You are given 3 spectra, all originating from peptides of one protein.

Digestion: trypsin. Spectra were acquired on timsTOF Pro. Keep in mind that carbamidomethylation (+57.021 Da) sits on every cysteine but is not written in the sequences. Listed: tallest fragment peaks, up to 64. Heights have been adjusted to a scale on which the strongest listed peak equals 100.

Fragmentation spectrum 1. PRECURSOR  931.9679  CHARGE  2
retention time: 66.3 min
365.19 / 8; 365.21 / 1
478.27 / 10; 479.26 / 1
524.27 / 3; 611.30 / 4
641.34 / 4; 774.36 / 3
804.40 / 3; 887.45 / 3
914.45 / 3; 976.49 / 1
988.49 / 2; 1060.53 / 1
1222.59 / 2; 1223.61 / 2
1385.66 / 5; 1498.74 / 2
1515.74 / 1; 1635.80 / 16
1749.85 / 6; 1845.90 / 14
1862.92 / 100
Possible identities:
- INHIYYATLYSTFEK - 99%
Assigned peaks: {"y4": 524.27, "y5": 611.30, "y6": 774.36, "y7": 887.45, "y8": 988.49, "y10": 1222.59, "y11": 1385.66, "y12": 1498.74, "y13": 1635.80, "y14": 1749.85, "b3": 365.19, "b4": 478.27, "b5": 641.34, "b6": 804.40, "b8": 976.49, "parent": 1862.92}

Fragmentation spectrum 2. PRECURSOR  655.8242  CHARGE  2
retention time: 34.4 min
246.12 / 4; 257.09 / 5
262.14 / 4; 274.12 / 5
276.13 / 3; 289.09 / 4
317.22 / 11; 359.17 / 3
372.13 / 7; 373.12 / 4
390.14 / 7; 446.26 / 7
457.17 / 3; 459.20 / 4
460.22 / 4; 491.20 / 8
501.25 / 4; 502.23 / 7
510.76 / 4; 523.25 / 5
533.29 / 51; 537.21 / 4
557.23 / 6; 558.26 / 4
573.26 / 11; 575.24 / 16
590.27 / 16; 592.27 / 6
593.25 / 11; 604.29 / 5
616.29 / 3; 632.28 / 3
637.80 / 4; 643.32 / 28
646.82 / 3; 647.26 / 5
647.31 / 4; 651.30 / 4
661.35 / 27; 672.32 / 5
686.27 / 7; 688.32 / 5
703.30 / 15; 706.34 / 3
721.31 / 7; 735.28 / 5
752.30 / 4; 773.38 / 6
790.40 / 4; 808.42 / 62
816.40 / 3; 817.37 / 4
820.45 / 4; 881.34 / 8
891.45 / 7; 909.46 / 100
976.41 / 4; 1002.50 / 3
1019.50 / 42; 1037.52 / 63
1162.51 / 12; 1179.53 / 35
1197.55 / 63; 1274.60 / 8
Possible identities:
- ICQTFQSEIGK - 99%
Assigned peaks: {"y3": 317.22, "y4": 446.26, "y5": 533.29, "y6": 661.35, "y7": 808.42, "y8": 909.46, "y9": 1037.52, "y10": 1197.55, "b2": 274.12, "y7-H2O": 790.40, "y8-H2O": 891.45, "y9-H2O": 1019.50, "y9-NH3++": 510.76, "y10-H2O": 1179.53, "y10-H2O++": 590.27, "b5-H2O": 632.28, "b8-H2O": 976.41, "a2": 246.12, "parent-H2O++": 646.82, "parent-NH3++": 647.31, "int. FQ": 276.13, "int. CQT": 390.14, "int. CQTF": 537.21}

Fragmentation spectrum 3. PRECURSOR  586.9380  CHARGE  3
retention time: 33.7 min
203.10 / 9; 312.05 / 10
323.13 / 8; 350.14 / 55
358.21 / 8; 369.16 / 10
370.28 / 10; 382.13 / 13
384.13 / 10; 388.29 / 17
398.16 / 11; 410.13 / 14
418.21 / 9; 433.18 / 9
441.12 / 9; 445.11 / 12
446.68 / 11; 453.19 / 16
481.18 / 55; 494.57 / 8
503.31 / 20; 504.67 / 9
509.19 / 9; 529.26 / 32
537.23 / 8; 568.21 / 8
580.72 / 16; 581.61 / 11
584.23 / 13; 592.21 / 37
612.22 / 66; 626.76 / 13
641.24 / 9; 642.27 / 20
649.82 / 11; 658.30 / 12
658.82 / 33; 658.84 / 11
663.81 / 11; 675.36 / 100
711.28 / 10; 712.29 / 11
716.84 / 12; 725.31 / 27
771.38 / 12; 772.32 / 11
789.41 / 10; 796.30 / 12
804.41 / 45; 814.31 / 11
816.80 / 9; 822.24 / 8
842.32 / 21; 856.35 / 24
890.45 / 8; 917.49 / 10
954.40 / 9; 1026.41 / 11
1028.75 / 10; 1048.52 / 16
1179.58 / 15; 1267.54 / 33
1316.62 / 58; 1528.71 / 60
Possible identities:
- TEPDHMMLEGDDKLK - 99%
Assigned peaks: {"y3": 388.29, "y4": 503.31, "y6": 675.36, "y7": 804.41, "y8": 917.49, "y9": 1048.52, "y10": 1179.58, "y11": 1316.62, "y11++": 658.82, "y13": 1528.71, "b6": 711.28, "b7": 842.32, "y11-H2O++": 649.82, "a2": 203.10, "int. PDH": 350.14, "int. PDHM": 481.18, "int. PDHMM": 612.22, "int. PDHMML": 725.31}

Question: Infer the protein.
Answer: Uncharacterized protein LOC109101848 (LOC109101848, A0A9Q9XYJ4, Cyprinus carpio).

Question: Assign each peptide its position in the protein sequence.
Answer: ICQTFQSEIGK (54-64), INHIYYATLYSTFEK (67-81), TEPDHMMLEGDDKLK (112-126).

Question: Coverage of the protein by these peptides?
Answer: Sequence coverage is 7% (41 of 607 residues).